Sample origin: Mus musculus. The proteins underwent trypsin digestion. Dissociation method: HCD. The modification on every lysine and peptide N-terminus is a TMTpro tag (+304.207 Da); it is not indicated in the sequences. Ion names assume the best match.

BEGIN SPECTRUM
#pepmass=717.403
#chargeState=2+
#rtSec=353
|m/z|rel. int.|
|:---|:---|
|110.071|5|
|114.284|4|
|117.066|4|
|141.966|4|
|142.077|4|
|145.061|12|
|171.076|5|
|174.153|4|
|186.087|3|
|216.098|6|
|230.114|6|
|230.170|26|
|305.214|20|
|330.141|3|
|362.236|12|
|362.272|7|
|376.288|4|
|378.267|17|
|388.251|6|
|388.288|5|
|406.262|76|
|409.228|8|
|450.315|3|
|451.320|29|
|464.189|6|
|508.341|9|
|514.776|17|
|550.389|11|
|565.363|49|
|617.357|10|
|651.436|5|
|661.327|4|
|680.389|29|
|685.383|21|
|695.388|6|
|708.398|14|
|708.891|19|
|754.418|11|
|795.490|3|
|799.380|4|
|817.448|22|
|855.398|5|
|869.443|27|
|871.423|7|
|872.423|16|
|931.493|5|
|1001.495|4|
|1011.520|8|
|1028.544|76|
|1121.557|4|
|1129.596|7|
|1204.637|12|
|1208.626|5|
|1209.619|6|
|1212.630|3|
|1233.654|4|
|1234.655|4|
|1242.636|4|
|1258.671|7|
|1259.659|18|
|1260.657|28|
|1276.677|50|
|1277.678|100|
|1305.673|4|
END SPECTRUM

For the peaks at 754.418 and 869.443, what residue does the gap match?
A residue mass of 115.027, that of aspartate (D), matches the observed gap of 115.025.

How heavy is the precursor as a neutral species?
Take the m/z, subtract 1.00728, multiply what remains by 2, and you get 1432.791 Da.

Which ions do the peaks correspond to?
- 110.071: immonium H
- 305.214: whole tag
- 378.267: a_1
- 406.262: b_1
- 409.228: y_5++
- 451.320: y_1
- 464.189: PNHD internal
- 508.341: y_2
- 514.776: y_7++
- 565.363: y_3
- 617.357: b_3
- 680.389: y_4
- 708.398: precursor-H2O++
- 708.891: precursor-NH3++
- 754.418: b_4
- 817.448: y_5
- 869.443: b_5
- 931.493: y_6
- 1011.520: y_7-NH3
- 1028.544: y_7

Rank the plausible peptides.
{"TPNHDGGK": 0.99}

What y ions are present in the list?
y1, y2, y3, y4, y5, y6 and y7.

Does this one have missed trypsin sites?
Missed cleavages: none.

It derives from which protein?
Neural cell adhesion molecule 1 (Ncam1, P13595), residues 788 to 795.

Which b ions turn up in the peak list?
b1, b3, b4 and b5.